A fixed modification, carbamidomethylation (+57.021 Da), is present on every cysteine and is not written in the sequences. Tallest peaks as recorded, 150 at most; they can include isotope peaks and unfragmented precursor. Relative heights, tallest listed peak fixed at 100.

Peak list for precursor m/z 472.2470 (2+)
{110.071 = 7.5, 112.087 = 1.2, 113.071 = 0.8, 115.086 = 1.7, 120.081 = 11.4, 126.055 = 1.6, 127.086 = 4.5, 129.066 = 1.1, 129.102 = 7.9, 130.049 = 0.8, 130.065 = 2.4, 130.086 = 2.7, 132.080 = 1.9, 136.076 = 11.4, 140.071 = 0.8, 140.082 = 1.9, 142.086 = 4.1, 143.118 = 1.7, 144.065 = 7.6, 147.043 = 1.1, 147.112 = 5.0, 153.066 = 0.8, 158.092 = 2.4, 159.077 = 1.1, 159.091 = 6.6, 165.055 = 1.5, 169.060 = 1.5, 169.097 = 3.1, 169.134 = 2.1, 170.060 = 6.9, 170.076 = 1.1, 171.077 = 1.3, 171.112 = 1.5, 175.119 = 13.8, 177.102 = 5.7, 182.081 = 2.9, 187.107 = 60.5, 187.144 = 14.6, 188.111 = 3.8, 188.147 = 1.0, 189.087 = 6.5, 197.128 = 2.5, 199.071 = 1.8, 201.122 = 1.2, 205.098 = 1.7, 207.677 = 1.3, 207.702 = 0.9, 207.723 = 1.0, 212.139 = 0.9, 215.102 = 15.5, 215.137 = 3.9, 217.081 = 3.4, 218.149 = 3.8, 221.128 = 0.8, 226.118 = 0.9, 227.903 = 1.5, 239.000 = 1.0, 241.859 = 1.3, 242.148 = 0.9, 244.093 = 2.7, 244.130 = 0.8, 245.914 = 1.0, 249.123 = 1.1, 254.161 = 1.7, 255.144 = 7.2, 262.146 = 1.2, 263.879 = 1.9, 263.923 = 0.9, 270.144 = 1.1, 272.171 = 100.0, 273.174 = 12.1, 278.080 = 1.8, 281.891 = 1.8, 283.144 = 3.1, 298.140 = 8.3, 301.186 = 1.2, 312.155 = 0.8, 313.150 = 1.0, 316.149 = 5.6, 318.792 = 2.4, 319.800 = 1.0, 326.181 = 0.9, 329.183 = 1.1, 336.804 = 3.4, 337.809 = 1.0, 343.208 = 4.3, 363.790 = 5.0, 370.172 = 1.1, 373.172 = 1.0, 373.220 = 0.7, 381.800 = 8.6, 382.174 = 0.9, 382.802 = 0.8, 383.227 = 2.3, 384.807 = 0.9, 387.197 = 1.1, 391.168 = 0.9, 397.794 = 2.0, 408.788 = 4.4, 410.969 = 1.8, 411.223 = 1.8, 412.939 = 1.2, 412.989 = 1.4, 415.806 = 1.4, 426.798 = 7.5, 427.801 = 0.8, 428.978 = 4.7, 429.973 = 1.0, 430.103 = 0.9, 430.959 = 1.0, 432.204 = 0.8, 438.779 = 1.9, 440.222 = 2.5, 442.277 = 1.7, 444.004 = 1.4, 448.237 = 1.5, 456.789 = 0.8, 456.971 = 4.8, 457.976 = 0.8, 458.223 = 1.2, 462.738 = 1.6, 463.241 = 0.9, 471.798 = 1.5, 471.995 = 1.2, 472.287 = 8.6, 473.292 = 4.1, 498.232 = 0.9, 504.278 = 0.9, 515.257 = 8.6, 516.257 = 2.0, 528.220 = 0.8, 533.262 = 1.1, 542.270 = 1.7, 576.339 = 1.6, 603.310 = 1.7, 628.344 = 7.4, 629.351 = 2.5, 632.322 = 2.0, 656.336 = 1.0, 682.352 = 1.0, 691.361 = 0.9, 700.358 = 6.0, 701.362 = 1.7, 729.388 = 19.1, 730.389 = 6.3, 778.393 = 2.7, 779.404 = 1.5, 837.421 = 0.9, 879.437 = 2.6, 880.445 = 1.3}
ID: DVTLQDPR
Confidence in the match: confident, 99%
Molecular formula: C39H66N12O15 | Mass error: +2.5 ppm | Bonds covered: 6 of 7
Peaks accounted for:
immonium R-NH3	112.09
y1-NH3	158.09
y1	175.12
a2	187.11
int TL-CO	187.14
a2 isotope	188.11
int TL-CO isotope	188.15
int TL-H2O	197.13
int VT	201.12
b2	215.10
int TL	215.14
int LQ	242.15
int QD	244.09
y2-H2O	254.16
y2-NH3	255.14
y2	272.17
y2 isotope	273.17
b3-H2O	298.14
b3	316.15
y3-NH3	370.17
y3	387.20
b4-H2O	411.22
int TLQD	458.22
y4-NH3	498.23
y4	515.26
y4 isotope	516.26
y5	628.34
y5 isotope	629.35
y6	729.39
y6 isotope	730.39

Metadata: Protease used: trypsin. MS2 spectra: HCD, acquired on Q Exactive.